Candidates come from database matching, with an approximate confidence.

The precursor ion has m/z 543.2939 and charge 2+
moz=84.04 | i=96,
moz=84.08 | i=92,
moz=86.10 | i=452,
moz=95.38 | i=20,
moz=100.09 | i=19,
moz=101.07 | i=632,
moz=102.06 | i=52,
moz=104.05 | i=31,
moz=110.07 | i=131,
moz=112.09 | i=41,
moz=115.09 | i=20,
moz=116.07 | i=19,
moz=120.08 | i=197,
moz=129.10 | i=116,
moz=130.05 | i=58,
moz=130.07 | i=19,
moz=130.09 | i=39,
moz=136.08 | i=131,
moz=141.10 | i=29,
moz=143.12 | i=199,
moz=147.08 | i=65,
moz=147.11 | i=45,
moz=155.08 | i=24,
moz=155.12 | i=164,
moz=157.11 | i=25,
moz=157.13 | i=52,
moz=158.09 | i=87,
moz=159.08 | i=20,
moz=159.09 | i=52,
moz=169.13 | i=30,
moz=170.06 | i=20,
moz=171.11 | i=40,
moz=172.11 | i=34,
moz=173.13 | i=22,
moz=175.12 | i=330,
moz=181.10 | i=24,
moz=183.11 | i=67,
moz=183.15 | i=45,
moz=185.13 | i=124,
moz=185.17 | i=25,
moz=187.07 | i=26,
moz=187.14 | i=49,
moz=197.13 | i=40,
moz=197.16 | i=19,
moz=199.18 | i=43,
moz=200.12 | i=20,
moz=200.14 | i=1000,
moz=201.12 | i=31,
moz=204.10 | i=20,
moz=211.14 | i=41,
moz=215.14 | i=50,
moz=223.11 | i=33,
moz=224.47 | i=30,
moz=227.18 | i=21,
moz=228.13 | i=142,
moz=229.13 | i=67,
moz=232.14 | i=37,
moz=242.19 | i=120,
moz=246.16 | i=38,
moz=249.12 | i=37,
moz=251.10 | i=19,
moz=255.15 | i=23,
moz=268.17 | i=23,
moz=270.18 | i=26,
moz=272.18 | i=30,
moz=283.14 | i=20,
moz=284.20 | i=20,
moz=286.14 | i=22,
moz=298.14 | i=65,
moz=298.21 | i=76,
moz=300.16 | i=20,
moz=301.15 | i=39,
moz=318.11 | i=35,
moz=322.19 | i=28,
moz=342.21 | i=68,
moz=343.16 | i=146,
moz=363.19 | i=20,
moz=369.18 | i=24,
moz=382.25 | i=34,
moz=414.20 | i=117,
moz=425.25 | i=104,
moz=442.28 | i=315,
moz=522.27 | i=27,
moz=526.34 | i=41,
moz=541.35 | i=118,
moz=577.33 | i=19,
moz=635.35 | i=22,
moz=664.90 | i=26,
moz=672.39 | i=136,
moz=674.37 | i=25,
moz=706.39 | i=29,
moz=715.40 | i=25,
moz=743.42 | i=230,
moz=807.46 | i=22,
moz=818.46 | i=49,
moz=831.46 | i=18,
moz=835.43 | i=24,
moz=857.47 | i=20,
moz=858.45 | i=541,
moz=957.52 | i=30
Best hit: (cam)-AVDAMVPIGR
Confidence: 0.85
PTMs: carbamidomethylation on the N-terminus; Elemental formula: C46H80N14O14S; Calculated monoisotopic mass: 1084.5699 Da; Bonds covered: 8 of 9; From protein: ATP synthase subunit alpha (atpA, A0ABY6IC07); Protein positions: 156-165; Organism: Streptomyces peucetius; Neutral mass: 1084.573 Da; Order not shown by the fragments: P7-I8
Peak assignments: {"imm L/I": 86.10, "a1": 101.07, "imm M": 104.05, "imm R-NH3": 112.09, "int IG-CO": 143.12, "y1-H2O": 157.11, "y1-NH3": 158.09, "int DA-CO": 159.08, "int VP-CO": 169.13, "int IG": 171.11, "y1": 175.12, "int PI-CO": 183.15, "int DA": 187.07, "int VP": 197.13, "a2": 200.14, "int PI": 211.14, "b2": 228.13, "y2": 232.14, "int PIG": 268.17, "int VDA": 286.14, "int DAM": 318.11, "b3": 343.16, "b4": 414.20, "y4-NH3": 425.25, "y4": 442.28, "y5": 541.35, "y6": 672.39, "y7": 743.42, "y8": 858.45, "y9": 957.52}

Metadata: This sample is of Streptomyces peucetius subsp. caesius origin. Peptides were generated by digestion with trypsin. Spectra were acquired by HCD fragmentation; the instrument was Q Exactive HF.